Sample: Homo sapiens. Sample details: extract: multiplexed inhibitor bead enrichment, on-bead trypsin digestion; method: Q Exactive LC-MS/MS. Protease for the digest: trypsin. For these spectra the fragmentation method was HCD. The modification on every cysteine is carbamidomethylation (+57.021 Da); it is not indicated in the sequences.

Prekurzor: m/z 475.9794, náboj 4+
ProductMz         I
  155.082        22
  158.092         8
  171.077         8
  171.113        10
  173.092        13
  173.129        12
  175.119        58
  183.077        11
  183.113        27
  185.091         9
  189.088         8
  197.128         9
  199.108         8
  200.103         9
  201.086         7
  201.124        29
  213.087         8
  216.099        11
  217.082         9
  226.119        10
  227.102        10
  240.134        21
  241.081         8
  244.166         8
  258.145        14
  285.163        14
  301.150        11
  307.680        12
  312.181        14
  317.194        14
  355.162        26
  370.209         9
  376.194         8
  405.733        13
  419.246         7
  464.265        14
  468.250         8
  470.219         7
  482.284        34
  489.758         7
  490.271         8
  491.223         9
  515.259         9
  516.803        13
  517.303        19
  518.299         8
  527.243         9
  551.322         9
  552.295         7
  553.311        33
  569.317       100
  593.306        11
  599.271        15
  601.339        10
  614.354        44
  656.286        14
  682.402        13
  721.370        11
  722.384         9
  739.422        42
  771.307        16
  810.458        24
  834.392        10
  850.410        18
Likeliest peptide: EAEKSEDSSGAAGLSGLHR
Chance of being right: 0.90
Next best: none
Formula: C76H125N25O32
Calculated monoisotopic mass: 1899.8922 Da
Precursor mass error: -2.0 ppm
Taxon: Homo sapiens
Observed mass: 1899.888 Da
Explained peaks: 175.119 y1, 312.181 y2, 482.284 y4, 569.317 y5, 285.163 y5++, 682.402 y6, 739.422 y7, 810.458 y8, 405.733 y8++, 201.086 b2, 158.092 y1-NH3, 552.295 y5-NH3, 183.077 b2-H2O, 527.243 b5-H2O, 656.286 b6-H2O, 173.092 a2, 171.113 int(GL), 173.129 int(LS-CO), 183.113 int(LS-H2O), 189.088 int(SE-CO), 200.103 int(GAA), 201.124 int(LS), 216.099 int(SGA), 217.082 int(SE), 240.134 int(EK-H2O), 258.145 int(EK)
Probable co-eluting peptide: EVTDKEQEFAAR, 3+, precursor 474.90. Ions: 317.194 y3, 464.265 y4, 593.306 y5, 850.410 y7